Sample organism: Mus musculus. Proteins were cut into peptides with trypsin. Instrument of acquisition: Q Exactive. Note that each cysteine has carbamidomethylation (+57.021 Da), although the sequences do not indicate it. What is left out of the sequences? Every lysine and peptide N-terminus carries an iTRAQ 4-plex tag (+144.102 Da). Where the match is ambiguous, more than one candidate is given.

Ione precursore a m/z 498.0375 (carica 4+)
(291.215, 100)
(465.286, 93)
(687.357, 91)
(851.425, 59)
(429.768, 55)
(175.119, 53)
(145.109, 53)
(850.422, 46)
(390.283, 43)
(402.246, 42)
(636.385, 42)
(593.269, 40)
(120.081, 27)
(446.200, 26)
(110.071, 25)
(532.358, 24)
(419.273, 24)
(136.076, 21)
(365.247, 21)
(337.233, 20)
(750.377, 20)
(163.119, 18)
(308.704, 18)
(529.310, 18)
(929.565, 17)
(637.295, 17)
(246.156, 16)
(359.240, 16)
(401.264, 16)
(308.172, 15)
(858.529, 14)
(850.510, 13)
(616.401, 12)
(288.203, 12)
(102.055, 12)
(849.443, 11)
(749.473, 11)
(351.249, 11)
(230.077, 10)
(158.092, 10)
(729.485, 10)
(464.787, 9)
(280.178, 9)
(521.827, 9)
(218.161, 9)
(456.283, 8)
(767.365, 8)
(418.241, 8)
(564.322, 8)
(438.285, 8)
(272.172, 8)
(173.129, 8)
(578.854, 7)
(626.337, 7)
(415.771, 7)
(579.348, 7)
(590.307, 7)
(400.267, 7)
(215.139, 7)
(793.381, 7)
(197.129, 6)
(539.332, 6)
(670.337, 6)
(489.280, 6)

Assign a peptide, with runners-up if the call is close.
KGAAIEALNDGELQK (confident, 99%)

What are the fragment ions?
y1 = 291.215, b7++ = 465.286, b6++ = 429.768, cleaved tag = 145.109, y2-NH3 = 402.246, y3 = 532.358, y2 = 419.273, b5++ = 365.247, b4++ = 308.704, b7 = 929.565, y2-H2O = 401.264, b6 = 858.529, b4 = 616.401, imm. E = 102.055, b5 = 729.485, b8++ = 521.827, b7-H2O++ = 456.283, b9++ = 578.854

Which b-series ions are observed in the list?
b4, b5, b6, b7, b8 and b9.

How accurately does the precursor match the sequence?
m/z (calc) = 498.0390; error = -3.0 ppm.

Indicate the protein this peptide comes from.
Hsc70-interacting protein (St13, Q99L47), residues 117 to 131.

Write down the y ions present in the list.
y1, y2 and y3.